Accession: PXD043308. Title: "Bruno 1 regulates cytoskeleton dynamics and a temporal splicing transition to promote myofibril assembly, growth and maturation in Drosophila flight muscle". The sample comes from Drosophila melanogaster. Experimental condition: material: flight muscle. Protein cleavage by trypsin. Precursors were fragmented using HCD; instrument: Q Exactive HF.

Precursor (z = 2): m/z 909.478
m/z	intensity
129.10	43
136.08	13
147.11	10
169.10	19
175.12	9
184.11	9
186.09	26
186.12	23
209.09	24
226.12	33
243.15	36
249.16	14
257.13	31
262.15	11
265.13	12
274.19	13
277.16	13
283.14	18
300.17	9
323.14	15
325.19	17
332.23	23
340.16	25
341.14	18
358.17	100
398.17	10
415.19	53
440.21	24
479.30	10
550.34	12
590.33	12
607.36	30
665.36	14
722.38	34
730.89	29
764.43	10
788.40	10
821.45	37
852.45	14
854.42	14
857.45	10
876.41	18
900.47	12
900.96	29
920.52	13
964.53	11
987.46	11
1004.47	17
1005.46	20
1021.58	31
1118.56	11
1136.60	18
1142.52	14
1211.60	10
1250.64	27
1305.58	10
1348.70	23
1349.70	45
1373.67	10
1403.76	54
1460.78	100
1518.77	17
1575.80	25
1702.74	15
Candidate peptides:
1. NKDPLNDTVVDQFK[Carbamidomethyl]K | 0.90
Modifications: carbamidomethylation on K14
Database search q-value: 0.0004
Precursor neutral mass: 1816.941 Da
Fragment assignments:
129.10	43	y1-18
136.08	13	?
147.11	10	y1
169.10	19	?
175.12	9	?
184.11	9	?
186.09	26	?
186.12	23	?
209.09	24	?
226.12	33	b2-17
243.15	36	b2
249.16	14	?
257.13	31	?
262.15	11	?
265.13	12	?
274.19	13	?
277.16	13	?
283.14	18	?
300.17	9	?
323.14	15	?
325.19	17	internal PLN
332.23	23	y2
340.16	25	b3-18
341.14	18	b3-17
358.17	100	b3
398.17	10	?
415.19	53	?
440.21	24	internal DPLN
479.30	10	y3
550.34	12	?
590.33	12	y4-17
607.36	30	y4
665.36	14	?
722.38	34	y5
730.89	29	y12^2+
764.43	10	?
788.40	10	y13^2+
821.45	37	y6
852.45	14	y14^2+
854.42	14	?
857.45	10	?
876.41	18	?
900.47	12	p-18^2+
900.96	29	p-17^2+
920.52	13	y7
964.53	11	?
987.46	11	?
1004.47	17	?
1005.46	20	?
1021.58	31	?
1118.56	11	?
1136.60	18	y9
1142.52	14	?
1211.60	10	b11
1250.64	27	y10
1305.58	10	?
1348.70	23	?
1349.70	45	?
1373.67	10	?
1403.76	54	?
1460.78	100	y12
1518.77	17	?
1575.80	25	y13
1702.74	15	?